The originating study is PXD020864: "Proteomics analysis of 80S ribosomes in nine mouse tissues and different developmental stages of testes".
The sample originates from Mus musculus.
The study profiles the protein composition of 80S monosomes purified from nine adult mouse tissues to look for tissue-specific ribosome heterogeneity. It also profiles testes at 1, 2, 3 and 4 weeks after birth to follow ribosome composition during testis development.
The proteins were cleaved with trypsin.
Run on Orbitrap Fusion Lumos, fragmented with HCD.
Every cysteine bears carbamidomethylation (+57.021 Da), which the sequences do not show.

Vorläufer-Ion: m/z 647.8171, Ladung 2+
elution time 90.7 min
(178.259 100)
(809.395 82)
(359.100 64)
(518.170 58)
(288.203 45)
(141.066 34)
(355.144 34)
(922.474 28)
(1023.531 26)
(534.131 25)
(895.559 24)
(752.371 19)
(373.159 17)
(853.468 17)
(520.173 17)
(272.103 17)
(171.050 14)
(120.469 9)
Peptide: [+43.0058]-PMTLGYWDIR
Assignment confidence: high, 85%
Not ruled out: none in contention
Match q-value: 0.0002 | Order not fixed by the main ion series: Y6-D8, I9-R10
Peak labels: {"288.203": "y2 +IR", "752.371": "y5 +YWD", "809.395": "y6 +G", "922.474": "y7 +L", "1023.531": "y8 +T", "141.066": "b1 +[+43.0058]-P", "272.103": "b2 +M", "373.159": "b3 +T", "355.144": "b3-18"}